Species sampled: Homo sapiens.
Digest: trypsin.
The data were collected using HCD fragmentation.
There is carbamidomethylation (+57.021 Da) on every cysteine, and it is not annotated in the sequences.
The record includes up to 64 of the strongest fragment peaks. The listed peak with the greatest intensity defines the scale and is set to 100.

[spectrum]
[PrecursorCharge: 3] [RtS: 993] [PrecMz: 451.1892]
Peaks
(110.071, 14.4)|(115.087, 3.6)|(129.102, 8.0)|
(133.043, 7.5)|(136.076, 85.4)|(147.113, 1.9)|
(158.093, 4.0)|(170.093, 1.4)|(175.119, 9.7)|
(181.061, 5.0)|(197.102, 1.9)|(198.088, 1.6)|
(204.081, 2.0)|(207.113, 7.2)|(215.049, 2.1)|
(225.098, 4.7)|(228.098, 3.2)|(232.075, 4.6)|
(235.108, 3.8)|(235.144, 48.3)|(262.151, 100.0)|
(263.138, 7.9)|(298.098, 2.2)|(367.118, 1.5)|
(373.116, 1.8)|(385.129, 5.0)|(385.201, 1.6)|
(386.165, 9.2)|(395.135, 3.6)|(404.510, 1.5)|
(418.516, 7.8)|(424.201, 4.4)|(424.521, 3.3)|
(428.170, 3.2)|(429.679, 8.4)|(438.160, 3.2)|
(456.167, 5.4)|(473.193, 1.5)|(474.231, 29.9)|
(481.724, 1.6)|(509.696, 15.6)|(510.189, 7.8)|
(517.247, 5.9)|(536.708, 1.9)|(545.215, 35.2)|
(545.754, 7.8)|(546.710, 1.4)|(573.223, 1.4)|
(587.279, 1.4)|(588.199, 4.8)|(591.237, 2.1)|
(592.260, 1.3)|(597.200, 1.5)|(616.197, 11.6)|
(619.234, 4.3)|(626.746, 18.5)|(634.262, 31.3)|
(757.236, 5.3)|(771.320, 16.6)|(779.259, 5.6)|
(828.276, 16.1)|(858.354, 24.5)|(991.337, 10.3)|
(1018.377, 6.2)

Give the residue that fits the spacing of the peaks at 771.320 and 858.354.
A gap of 87.034 fits serine (S), residue mass 87.032.

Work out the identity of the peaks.
175.119 = y1 +R, 262.151 = y2 +S, 474.231 = y4 +PD, 634.262 = y5 +C, 771.320 = y6 +H, 386.165 = y6++, 858.354 = y7 +S, 429.679 = y7++, 1018.377 = y8 +C, 509.696 = y8++, 545.215 = y9++ +A, 626.746 = y10++ +Y, 263.138 = b2 +VY, 158.093 = y1-NH3, 536.708 = b9-H2O++, 235.144 = a2, 197.102 = internal SH-CO, 204.081 = internal AC-CO, 207.113 = internal YA-CO, 225.098 = internal SH, 232.075 = internal AC, 235.108 = internal YA, 298.098 = internal HC, 367.118 = internal CSH-H2O, 373.116 = internal CPD, 385.129 = internal CSH, 456.167 = internal ACSH, 110.071 = Imm-H, 133.043 = Imm-C(cam), 136.076 = Imm-Y

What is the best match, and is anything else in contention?
VYACSHCPDSR
Match confidence: almost certain
Other possibilities: none

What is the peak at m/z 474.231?
Assignment for m/z 474.231: y4, i.e. the last 4 residues (PDSR), charge 1+.

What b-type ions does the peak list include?
b2.

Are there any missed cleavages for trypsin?
Missed cleavages: none.